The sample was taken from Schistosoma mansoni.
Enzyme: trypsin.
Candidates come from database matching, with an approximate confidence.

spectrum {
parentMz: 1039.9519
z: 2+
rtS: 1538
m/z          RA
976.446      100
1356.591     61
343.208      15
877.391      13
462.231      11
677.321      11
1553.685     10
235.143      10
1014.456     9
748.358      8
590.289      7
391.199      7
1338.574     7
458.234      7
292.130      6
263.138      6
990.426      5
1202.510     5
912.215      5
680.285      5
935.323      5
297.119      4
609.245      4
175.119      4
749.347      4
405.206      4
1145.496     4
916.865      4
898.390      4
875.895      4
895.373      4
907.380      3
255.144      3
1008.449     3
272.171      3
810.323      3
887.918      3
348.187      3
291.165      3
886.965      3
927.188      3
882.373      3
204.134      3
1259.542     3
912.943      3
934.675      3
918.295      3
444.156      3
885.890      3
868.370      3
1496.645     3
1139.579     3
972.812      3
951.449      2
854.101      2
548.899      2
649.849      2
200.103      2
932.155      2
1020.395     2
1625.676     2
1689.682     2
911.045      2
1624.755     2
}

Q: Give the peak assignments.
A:
internal-QA: 200.103
y2: 204.134
a2: 235.143
b2: 263.138
y3: 291.165
internal-YQ: 292.130
y4: 348.187
b3: 391.199
y5: 405.206
b4: 462.231
y8: 590.289
internal-PGGMHE: 609.245
y9: 677.321
y10: 748.358
b9: 877.391
y22++: 990.426
y12: 1014.456
y13: 1145.496
b12: 1202.510
y15: 1259.542
y16-H2O: 1338.574
y16: 1356.591
y18-CH4SO: 1496.645
b17-CH4SO: 1553.685

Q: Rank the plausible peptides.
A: VYQAGGM(+15.99)PGGMHEASGAGGGSGK
Assignment confidence: 99%